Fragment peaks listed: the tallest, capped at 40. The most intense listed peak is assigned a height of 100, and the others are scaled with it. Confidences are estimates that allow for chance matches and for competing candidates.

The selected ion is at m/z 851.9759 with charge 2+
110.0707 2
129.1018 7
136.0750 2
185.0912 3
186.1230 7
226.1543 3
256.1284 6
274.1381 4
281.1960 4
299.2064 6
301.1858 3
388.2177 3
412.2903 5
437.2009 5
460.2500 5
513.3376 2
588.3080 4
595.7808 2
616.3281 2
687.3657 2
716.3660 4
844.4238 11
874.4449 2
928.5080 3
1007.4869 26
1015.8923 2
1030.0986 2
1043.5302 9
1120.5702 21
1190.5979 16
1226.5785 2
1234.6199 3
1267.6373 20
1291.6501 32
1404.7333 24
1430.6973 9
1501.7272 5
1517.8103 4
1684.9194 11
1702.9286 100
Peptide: GKILTFDQLALDSPKG, probability 0.99
Bonds covered: 10 of 15 | Measured neutral mass: 1701.937 Da | Order not fixed by the main ion series: G1-K2, Q8-L9, L11-D12, P14-G16
Marked peaks: 301.19: y3; 388.22: y4; 616.33: y6; 687.37: y7; 928.51: y9; 1043.53: y10; 1190.60: y11; 1291.65: y12; 1404.73: y13; 1517.81: y14; 186.12: b2; 299.21: b3; 412.29: b4; 513.34: b5; 281.20: b3-H2O; 1702.93: p
Likely co-fragmented peptide: TTAYFLYQQQGRLD (2+, m/z 852.42): 274.14: b3; 437.20: b4; 460.25: y4; 588.31: y5; 716.37: y6; 844.42: y7; 1007.49: y8; 1120.57: y9; 1267.64: y10; 1430.70: y11

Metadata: Biological source: Bos taurus. Cell lysis, BoLA-I depletion then BoLA-DR immunoaffinity capture (ILA-21), acid elution, RP-HPLC fractionation with odd/even pooling; nanoLC-MS/MS on PepMap C18, HCD top20 on Orbitrap Fusion Lumos or Q Exactive HF-X. The analysis was done without digesting the sample with a protease.